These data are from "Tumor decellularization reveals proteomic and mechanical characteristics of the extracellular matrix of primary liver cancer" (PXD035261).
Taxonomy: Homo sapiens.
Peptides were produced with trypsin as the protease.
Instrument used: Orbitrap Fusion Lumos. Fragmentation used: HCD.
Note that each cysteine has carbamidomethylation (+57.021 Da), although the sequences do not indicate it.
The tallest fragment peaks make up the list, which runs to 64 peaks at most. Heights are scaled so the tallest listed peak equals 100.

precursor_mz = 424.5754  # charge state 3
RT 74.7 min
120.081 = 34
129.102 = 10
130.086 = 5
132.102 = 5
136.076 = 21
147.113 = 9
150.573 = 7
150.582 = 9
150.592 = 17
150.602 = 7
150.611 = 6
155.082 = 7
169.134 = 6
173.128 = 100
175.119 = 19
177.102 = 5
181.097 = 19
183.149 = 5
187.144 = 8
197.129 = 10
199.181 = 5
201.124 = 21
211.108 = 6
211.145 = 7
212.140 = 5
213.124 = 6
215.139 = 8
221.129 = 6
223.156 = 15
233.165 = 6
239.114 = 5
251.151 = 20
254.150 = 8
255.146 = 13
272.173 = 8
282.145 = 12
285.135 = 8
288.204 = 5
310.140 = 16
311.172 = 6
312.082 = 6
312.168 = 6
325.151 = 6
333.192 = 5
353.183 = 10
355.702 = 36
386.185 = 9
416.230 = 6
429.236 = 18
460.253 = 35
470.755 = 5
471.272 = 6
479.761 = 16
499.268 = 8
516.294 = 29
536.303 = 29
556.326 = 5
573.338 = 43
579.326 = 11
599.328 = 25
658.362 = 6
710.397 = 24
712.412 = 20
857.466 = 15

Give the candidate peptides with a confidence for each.
- SLLTFHLSTPR, 0.99

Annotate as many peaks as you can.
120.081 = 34 immonium F
129.102 = 10 none
130.086 = 5 none
132.102 = 5 none
136.076 = 21 none
147.113 = 9 none
150.573 = 7 none
150.582 = 9 none
150.592 = 17 none
150.602 = 7 none
150.611 = 6 none
155.082 = 7 none
169.134 = 6 none
173.128 = 100 a_2
175.119 = 19 y_1
177.102 = 5 none
181.097 = 19 none
183.149 = 5 none
187.144 = 8 int. LT-CO
197.129 = 10 int. LT-H2O
199.181 = 5 none
201.124 = 21 b_2
211.108 = 6 none
211.145 = 7 none
212.140 = 5 none
213.124 = 6 none
215.139 = 8 int. LT
221.129 = 6 none
223.156 = 15 int. HL-CO
233.165 = 6 none
239.114 = 5 none
251.151 = 20 int. HL
254.150 = 8 none
255.146 = 13 y_2-NH3
272.173 = 8 y_2
282.145 = 12 none
285.135 = 8 int. FH
288.204 = 5 none
310.140 = 16 none
311.172 = 6 none
312.082 = 6 none
312.168 = 6 none
325.151 = 6 none
333.192 = 5 none
353.183 = 10 none
355.702 = 36 y_6^2
386.185 = 9 int. TFH
416.230 = 6 none
429.236 = 18 y_7^2
460.253 = 35 y_4
470.755 = 5 y_8-H2O^2
471.272 = 6 none
479.761 = 16 y_8^2
499.268 = 8 int. LTFH
516.294 = 29 none
536.303 = 29 y_9^2
556.326 = 5 none
573.338 = 43 y_5
579.326 = 11 none
599.328 = 25 none
658.362 = 6 none
710.397 = 24 y_6
712.412 = 20 none
857.466 = 15 y_7

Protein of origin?
Inhibin beta E chain (INHBE, P58166), residues 107 to 117.

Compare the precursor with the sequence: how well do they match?
Computed m/z 424.5751, giving +0.8 ppm error.

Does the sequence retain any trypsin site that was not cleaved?
Missed sites: 0.

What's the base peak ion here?
m/z 173.128 is assigned as a_2, that is, the first 2 residues (SL), charge 1+, minus CO.